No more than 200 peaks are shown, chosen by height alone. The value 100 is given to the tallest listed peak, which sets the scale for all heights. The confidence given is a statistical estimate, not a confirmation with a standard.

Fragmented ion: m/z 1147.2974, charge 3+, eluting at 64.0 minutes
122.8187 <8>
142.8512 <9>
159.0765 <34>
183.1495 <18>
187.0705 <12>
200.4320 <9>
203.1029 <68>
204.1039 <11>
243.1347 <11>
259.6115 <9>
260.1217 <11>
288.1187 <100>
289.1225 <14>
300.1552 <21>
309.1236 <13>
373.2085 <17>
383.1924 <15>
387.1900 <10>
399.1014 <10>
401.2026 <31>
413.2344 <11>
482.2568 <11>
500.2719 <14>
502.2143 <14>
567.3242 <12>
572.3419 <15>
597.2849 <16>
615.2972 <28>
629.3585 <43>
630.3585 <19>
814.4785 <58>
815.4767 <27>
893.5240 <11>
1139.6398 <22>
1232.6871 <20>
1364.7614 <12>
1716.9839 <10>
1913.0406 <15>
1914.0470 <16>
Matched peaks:
y5	572.3419
y6	629.3585
y8	814.4785
y11	1139.6398
b2	159.0765
b3	288.1187
b4	401.2026
b5	500.2719
b6	615.2972
b4-H2O	383.1924
b5-H2O	482.2568
b6-H2O	597.2849
a3	260.1217
a4	373.2085
int GE	187.0705
int EI	243.1347
int GEI	300.1552
b3 M+1	289.1225
y6 M+1	630.3585
y8 M+1	815.4767
Call: TGEIVDVPVGPELLGRVVDALGNPIDGKGPINTK [90%]
Calculated mass: 3438.8722 Da | Matched intensity: 65%

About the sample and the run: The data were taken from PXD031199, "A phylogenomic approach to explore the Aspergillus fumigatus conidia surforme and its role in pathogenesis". Conditions of this sample: material: conidial surface peptides (trypsin shaving); medium: potato dextrose agar. Digestion: trypsin. Tandem mass spectra were obtained on Q Exactive HF.